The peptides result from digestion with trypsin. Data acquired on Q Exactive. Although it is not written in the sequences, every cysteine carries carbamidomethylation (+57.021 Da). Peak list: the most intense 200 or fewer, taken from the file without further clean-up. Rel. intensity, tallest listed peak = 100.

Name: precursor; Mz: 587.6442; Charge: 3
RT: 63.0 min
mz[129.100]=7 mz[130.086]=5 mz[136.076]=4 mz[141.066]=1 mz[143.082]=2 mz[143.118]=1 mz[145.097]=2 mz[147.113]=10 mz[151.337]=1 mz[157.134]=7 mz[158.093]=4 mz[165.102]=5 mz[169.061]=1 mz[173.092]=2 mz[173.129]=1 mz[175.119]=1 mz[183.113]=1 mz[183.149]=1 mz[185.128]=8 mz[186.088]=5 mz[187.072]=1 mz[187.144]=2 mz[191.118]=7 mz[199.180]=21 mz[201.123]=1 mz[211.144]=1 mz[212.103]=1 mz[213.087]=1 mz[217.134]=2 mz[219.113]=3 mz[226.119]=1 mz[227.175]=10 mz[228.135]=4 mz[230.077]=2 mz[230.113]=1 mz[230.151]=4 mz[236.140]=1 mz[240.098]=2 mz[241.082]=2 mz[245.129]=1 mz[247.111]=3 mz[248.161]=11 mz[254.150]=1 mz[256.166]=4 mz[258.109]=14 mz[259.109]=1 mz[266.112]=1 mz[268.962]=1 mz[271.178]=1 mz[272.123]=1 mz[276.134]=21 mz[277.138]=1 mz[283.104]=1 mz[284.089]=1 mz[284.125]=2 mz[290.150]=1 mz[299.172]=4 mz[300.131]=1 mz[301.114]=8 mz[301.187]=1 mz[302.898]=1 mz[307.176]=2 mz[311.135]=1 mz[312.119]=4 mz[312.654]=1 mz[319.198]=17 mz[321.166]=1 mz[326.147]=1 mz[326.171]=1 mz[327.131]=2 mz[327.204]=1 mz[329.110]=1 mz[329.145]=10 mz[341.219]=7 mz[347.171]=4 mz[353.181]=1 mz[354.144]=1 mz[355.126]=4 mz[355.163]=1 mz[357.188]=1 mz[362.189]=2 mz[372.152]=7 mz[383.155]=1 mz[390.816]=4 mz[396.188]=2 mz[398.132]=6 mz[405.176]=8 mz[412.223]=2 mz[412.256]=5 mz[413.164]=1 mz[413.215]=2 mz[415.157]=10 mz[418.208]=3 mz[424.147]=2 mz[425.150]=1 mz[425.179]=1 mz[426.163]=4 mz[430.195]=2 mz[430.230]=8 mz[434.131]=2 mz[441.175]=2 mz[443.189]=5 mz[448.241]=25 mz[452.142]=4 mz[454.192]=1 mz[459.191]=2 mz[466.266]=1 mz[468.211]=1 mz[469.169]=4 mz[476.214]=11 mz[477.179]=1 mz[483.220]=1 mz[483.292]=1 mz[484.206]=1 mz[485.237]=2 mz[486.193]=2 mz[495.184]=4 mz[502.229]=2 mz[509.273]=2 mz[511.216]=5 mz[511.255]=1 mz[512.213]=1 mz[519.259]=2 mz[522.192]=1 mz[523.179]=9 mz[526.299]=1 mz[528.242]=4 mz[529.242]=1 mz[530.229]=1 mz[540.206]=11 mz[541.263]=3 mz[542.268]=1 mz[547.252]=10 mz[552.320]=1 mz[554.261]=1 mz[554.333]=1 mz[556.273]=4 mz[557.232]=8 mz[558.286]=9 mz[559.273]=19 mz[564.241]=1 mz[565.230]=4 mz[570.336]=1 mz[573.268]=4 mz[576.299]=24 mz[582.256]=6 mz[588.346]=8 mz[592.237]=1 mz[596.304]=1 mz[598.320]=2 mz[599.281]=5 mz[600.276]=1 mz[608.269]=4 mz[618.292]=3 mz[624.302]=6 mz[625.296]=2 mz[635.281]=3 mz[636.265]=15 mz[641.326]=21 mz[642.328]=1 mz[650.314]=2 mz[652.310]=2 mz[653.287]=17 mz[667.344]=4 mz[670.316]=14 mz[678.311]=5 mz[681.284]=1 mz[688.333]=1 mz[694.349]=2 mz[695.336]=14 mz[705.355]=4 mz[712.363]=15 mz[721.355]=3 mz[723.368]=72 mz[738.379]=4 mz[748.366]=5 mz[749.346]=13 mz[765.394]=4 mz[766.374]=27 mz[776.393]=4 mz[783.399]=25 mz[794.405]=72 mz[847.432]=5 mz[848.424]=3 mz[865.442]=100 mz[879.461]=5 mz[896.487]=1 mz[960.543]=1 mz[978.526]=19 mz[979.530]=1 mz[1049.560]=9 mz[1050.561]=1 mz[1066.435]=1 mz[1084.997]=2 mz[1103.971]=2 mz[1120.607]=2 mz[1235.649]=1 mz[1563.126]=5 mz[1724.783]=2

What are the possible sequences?
ILNANDAAIAAFQEATK [0.99]

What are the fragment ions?
147.113 y1; 248.161 y2; 319.198 y3; 448.241 y4; 576.299 y5; 723.368 y6; 362.189 y6 2+; 794.405 y7; 865.442 y8; 978.526 y9; 1049.560 y10; 1120.607 y11; 227.175 b2; 341.219 b3; 412.256 b4; 526.299 b5; 641.326 b6; 712.363 b7; 783.399 b8; 896.487 b9; 130.086 y1-NH3; 230.151 y2-H2O; 301.187 y3-H2O; 430.230 y4-H2O; 558.286 y5-H2O; 559.273 y5-NH3; 705.355 y6-H2O; 353.181 y6-H2O 2+; 776.393 y7-H2O; 847.432 y8-H2O; 509.273 b5-NH3; 624.302 b6-NH3; 694.349 b7-H2O; 695.336 b7-NH3; 765.394 b8-H2O; 766.374 b8-NH3; 879.461 b9-NH3; 199.180 a2; 143.082 AA internal; 145.097 AT-CO internal; 157.134 AI-CO internal; 158.093 NA-CO internal; 173.092 AT internal; 185.128 AI internal; 186.088 NA internal; 187.072 DA internal; 191.118 AF-CO internal; 219.113 AF internal; 228.135 LN internal; 230.077 ND internal; 230.113 QE-CO internal; 240.098 QE-H2O internal; 256.166 AAI internal; 258.109 QE internal; 276.134 FQ internal; 290.150 AAF internal; 299.172 LNA internal; 300.131 NAN internal; 301.114 AND internal; 311.135 QEA-H2O internal; 327.204 AAIA internal; 329.145 QEA internal; 347.171 AFQ internal; 372.152 ANDA internal; 405.176 FQE internal; 413.215 LNAN internal; 415.157 NAND internal; 418.208 AAFQ internal; 430.195 QEAT internal; 476.214 AFQE internal; 277.138 FQ internal isotope; 642.328 b6 isotope; 979.530 y9 isotope; 1050.561 y10 isotope